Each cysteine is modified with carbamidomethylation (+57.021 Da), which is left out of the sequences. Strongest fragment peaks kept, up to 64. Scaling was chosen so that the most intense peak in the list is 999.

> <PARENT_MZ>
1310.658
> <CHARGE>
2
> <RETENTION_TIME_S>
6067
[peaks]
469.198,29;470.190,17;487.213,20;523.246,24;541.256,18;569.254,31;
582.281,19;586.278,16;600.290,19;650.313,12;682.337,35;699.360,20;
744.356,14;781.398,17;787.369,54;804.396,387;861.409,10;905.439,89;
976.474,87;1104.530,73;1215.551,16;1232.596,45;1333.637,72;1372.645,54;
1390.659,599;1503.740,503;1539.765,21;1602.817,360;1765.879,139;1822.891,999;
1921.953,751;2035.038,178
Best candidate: VDGNSLIVGYVIGTQQATPGPAYSGR [firm, 99%]
PTMs: none | Explained intensity: 96% | From protein: Cell adhesion molecule CEACAM6 (CEACAM6, P40199) | Species: Homo sapiens | Precursor neutral mass: 2619.301 Da | Order not fixed by the main ion series: V1-L6, P19-G20, P21-R26
Peak annotations:
569.254 → b6-17
586.278 → b6
650.313 → y6
682.337 → b7-17
699.360 → b7
781.398 → b8-17
787.369 → y8-17
804.396 → y8
905.439 → y9
976.474 → y10
1104.530 → y11
1232.596 → y12
1333.637 → y13
1372.645 → y14-18
1390.659 → y14
1503.740 → y15
1602.817 → y16
1765.879 → y17
1822.891 → y18
1921.953 → y19
2035.038 → y20

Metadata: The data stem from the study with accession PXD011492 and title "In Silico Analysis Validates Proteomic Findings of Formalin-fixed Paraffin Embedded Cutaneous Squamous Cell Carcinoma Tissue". Organism(s): Homo sapiens. Experimental condition: material: skin tissue, formalin-fixed paraffin-embedded, laser-capture microdissected; clinical group: cutaneous squamous cell carcinoma tumor. Digestion: trypsin. Mass spectrometer used: LTQ Orbitrap.